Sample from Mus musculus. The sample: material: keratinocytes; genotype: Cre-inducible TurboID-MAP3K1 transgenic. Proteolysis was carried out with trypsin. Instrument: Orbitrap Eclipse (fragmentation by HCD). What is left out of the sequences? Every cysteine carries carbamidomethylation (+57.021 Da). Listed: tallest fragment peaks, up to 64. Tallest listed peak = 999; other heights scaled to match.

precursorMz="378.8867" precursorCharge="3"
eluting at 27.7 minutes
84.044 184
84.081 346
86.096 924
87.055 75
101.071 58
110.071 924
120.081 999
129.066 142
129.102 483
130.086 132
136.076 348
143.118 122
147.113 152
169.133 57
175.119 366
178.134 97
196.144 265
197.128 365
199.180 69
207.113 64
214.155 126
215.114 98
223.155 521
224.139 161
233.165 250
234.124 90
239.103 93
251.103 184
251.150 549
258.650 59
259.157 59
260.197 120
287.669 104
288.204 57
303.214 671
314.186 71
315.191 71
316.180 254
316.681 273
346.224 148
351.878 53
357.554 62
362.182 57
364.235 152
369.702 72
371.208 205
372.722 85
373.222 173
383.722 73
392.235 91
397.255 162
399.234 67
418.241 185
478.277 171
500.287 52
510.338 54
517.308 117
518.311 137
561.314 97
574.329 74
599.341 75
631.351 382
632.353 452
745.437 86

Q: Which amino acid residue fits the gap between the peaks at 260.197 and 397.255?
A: The separation is 137.058, consistent with histidine (H) at residue mass 137.059.

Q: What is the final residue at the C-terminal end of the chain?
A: K, that is, lysine.

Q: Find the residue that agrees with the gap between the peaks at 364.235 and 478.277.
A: Taking the difference yields 114.042, in agreement with asparagine (N), residue mass 114.043.

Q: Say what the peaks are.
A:
ion	m/z
y1	147.11
y2	260.20
y3	397.26
y4	510.34
b2	251.15
b3	364.24
b4	478.28
b6²⁺	369.70
y1-H2O	129.10
y1-NH3	130.09
b3-H2O	346.22
b5-CH4SO	561.31
a2	223.16
p-CH4SO³⁺	357.55
immonium K-NH3	84.08
immonium L/I	86.10
immonium N	87.06
immonium H	110.07

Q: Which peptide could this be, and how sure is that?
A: HILNM(ox)LHLK (confidence 99%)
Probably co-isolated: QIFLGGVDKR, 3+, precursor 378.22. Ions: y1 175.12, y2 303.21, y3 418.24, y4 517.31, y5 574.33, y6 631.35